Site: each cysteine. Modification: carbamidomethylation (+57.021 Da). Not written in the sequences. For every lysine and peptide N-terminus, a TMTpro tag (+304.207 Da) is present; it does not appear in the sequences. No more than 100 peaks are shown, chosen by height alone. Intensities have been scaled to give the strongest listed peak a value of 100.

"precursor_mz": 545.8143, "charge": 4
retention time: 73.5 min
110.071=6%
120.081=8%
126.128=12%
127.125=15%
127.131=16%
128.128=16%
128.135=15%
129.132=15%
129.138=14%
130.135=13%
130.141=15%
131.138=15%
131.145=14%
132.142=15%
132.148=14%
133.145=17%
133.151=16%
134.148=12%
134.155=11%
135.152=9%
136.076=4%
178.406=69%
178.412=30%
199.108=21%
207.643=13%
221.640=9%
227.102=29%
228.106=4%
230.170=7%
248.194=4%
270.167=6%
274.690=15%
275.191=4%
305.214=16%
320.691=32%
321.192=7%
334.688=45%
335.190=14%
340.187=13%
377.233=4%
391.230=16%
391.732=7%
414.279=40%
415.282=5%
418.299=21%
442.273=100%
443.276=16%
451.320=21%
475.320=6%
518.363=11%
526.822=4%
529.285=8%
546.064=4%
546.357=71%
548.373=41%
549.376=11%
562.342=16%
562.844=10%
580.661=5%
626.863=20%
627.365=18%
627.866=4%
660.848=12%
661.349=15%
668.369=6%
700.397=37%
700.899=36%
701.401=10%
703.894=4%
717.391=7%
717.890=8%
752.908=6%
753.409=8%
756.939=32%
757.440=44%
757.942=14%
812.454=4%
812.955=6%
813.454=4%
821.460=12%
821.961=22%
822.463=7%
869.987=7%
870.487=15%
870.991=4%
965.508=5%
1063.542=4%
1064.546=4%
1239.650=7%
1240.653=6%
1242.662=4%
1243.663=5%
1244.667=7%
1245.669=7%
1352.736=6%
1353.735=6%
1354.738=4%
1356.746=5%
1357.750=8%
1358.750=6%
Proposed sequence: unknown

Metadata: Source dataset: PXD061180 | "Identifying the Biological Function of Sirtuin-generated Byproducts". The sample material stems from Homo sapiens. Protease: trypsin. Fragment spectra were generated by HCD and measured on Orbitrap Fusion Lumos.